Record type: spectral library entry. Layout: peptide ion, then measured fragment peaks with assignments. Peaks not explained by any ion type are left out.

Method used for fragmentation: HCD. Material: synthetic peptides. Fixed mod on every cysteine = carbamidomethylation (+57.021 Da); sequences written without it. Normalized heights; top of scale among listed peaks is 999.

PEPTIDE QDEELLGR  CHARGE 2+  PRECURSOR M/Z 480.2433
112.087 [64] Imm-R-NH3
158.093 [200] y(1)-NH3
175.119 [515] y(1)
215.114 [266] y(2)-NH3
215.139 [50] internal EL-CO
216.098 [63] a(2)
226.082 [418] b(2)-H2O
227.066 [351] b(2)-NH3
232.140 [999] y(2)
241.082 [327] internal EE-H2O
243.134 [72] internal EL
244.092 [79] b(2)
245.075 [64] internal DE
259.092 [216] internal EE
328.198 [178] y(3)-NH3
345.224 [995] y(3)
354.165 [73] internal EEL-H2O
355.124 [127] b(3)-H2O
356.109 [293] b(3)-NH3
372.176 [71] internal EEL
374.119 [95] internal DEE
458.309 [949] y(4)
471.238 [622] precursor-H2O++
484.168 [218] b(4)-H2O
485.153 [125] b(4)-NH3
569.342 [206] y(5)-H2O
587.351 [606] y(5)
597.250 [117] b(5)-H2O
698.383 [204] y(6)-H2O
716.395 [585] y(6)
831.420 [337] y(7)
Est. probability: 99%

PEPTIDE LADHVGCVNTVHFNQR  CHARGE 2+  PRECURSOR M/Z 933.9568
110.071 [782] Imm-H
175.119 [185] y(1)
209.139 [272] internal HV-CO
225.099 [295] internal DH-CO
237.135 [153] internal HV
253.094 [321] internal DH
285.135 [132] internal HF
324.130 [238] internal ADH
352.164 [76] internal DHV
400.192 [90] y(3)-NH3
409.220 [787] a(4)
417.220 [137] y(3)
419.203 [71] b(4)-H2O
423.198 [61] internal ADHV
437.214 [645] b(4)
452.226 [51] internal NTVH
508.288 [315] a(5)
527.236 [77] internal HFNQ
536.285 [185] b(5)
564.290 [217] y(4)
593.300 [72] b(6)
684.327 [193] y(5)-NH3
701.347 [402] y(5)
753.341 [84] b(7)
784.378 [75] y(13)++
800.415 [137] y(6)
901.463 [174] y(7)
998.484 [58] y(8)-NH3
1015.504 [280] y(8)
1114.573 [177] y(9)
1274.607 [143] y(10)
1331.627 [999] y(11)
1430.701 [285] y(12)
Est. probability: 99%